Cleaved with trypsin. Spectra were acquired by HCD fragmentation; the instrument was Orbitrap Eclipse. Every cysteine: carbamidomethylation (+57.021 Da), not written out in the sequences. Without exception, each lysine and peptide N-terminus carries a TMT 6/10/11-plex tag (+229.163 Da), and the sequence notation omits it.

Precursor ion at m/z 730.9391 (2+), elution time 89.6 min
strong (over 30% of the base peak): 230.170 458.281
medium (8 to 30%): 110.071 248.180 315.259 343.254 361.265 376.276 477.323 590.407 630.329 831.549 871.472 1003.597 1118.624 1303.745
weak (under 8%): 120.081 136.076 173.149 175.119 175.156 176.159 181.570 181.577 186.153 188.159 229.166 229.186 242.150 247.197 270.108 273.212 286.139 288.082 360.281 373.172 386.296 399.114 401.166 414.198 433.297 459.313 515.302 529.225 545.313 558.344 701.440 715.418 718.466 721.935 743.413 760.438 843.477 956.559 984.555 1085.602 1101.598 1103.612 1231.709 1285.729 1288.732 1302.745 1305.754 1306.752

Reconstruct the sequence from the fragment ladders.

The precursor m/z of 730.9391 at charge 2+ translates to a neutral mass of 1459.864 Da.

y ladder, read from the C-terminal end, beginning with water plus a proton (19.018):
y1 376.276: +357.258 = K(+229.16)
y2 477.323: +101.047 = T
y3 590.407: +113.084 = L/I
y4 718.466: +128.059 = Q
y5 831.549: +113.083 = L/I
y7 1003.597: +172.048 = maybe D + G; order not shown
y8 1118.624: +115.027 = a mass that would fit D
Last y ion to MH+: 342.25 = L/I with the terminal +229.16

b ladder from the N-terminus, baseline proton = 1.007:
b1 343.254: +342.247 = L/I with the terminal +229.16
b2 458.281: +115.027 = a mass that would fit D
b3 515.302: +57.021 = G
b4 630.329: +115.027 = D
b5 743.413: +113.084 = L/I
b6 871.472: +128.059 = Q
b7 984.555: +113.083 = L/I
b8 1085.602: +101.047 = T
Difference between MH+ less water and the last b ion: 357.26 = K(+229.16)

Together the steps give L{115.027}GDLQLTK, with each open stretch written as its mass. Each L may be isoleucine.

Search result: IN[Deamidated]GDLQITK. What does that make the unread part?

Gap 115.027 -> N[Deamidated] (115.027)
Its calculated mass is 1459.865 Da, and the precursor gives 1459.864.

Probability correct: 99%
Peaks accounted for: 230.17 = tag ion, 242.15 = internal-LQ, 286.14 = internal-GDL, 288.08 = internal-N[Deamidated]GD, 315.26 = a1, 343.25 = b1, 376.28 = y1, 401.17 = internal-N[Deamidated]GDL, 414.20 = internal-GDLQ, 458.28 = b2, 459.31 = y2-H2O, 477.32 = y2, 515.30 = b3, 590.41 = y3, 630.33 = b4, 701.44 = y4-NH3, 715.42 = a5, 718.47 = y4, 721.94 = precursor-H2O^2+, 743.41 = b5, 831.55 = y5, 843.48 = a6, 871.47 = b6, 956.56 = a7, 984.56 = b7, 1003.60 = y7, 1085.60 = b8, 1101.60 = y8-NH3, 1118.62 = y8